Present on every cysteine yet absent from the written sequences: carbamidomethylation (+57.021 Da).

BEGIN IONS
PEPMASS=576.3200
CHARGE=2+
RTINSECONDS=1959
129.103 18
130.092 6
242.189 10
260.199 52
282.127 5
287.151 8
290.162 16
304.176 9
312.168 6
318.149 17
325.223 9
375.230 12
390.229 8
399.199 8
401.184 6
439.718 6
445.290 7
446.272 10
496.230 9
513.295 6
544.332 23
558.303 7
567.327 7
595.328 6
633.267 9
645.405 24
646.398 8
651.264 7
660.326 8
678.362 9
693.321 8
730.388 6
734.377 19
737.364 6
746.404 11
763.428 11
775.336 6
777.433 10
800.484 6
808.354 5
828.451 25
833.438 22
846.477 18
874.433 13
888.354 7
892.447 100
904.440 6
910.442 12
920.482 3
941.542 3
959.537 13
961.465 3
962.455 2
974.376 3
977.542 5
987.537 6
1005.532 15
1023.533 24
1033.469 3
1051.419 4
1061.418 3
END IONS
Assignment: KIM[+15.9949]TSTVDIK, 99%
Formula: C49H90N12O17S; Explained intensity: 50%; Backbone bonds with an ion: 7 of 9; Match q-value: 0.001; Neutral mass: 1150.625 Da; Order not shown by the fragments: T4-T6
Labelled peaks:
260.20 → y2 +IK
375.23 → y3 +D
763.43 → y7
910.44 → y8 +M[+15.9949]
1023.53 → y9 +I
242.19 → b2 +KI
678.36 → b6
777.43 → b7 +V
892.45 → b8 +D
1005.53 → b9 +I
129.10 → y1-H2O
558.30 → y5-NH3
746.40 → y7-NH3
660.33 → b6-H2O
828.45 → b8-CH4SO
874.43 → b8-H2O
941.54 → b9-CH4SO
987.54 → b9-H2O
977.54 → a9
567.33 → prec-H2O^2

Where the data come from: Sample origin: Arabidopsis thaliana. For digestion, trypsin was used. The mass spectrometer was TripleTOF 5600.